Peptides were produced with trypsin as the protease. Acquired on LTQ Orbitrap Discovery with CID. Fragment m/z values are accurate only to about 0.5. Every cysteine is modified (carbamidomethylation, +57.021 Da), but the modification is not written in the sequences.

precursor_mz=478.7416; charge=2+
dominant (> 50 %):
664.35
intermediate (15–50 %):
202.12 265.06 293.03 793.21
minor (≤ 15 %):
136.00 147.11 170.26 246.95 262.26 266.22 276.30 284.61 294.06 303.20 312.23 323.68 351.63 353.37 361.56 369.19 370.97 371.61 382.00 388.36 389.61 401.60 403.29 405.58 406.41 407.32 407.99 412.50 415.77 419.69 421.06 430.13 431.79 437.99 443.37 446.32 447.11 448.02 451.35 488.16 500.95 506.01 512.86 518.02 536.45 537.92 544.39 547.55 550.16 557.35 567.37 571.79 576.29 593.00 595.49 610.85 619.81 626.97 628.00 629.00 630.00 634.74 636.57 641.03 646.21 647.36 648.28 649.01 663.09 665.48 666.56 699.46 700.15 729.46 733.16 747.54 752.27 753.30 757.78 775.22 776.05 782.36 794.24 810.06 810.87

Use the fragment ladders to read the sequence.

Precursor m/z 478.7416, charge 2+, neutral mass 955.469 Da.

y series, C-terminal end first, starting from the mass of water plus a proton (19.018):
y1 147.11: +128.09 = K/Q
y3 407.32: +260.21 = a gap that may be E + M, or F + L/I, or L/I + M(+15.99), or P + Y (this step gives no order)
y5 664.35: +257.03 = a gap that may be A + W, or C(+57.02) + P, or E + K/Q, or R + T (this step gives no order)
Whole peptide (MH+) minus the last y ion: 292.13 = a gap that may be E + Y (this step gives no order)

b ions, from the N-terminus, starting at a proton (1.007):
b2 293.03: +292.02 = a gap that may be E + Y (this step gives no order)
b3 421.06: +128.03 = K/Q
b4 550.16: +129.10 = E
b5 663.09: +112.93 = L/I
Subtracting water and the last b ion from MH+: 275.38 = a gap that may be C(+57.02) + D, or F + K/Q, or K/Q + M(+15.99) (this step gives no order)

Across the two ladders, b 663.09 to the complement of y 147.11: 147.28 = F

Partial sequence: {292.02}(K/Q)ELF(K/Q). I and L are not distinguished.

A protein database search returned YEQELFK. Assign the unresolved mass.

292.02: YE, 292.106 by calculation
Peptide mass: 955.465 Da (calculated).

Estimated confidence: 0.99
Annotation: {"y1": 147.11, "a2": 265.06, "b2": 293.03, "y3": 407.32, "b3": 421.06, "b4": 550.16, "y5-NH3": 647.36, "y5-NH3 isotope": 648.28, "b5": 663.09, "y5": 664.35, "y5 isotope": 665.48, "y6 or b6-NH3": 793.21}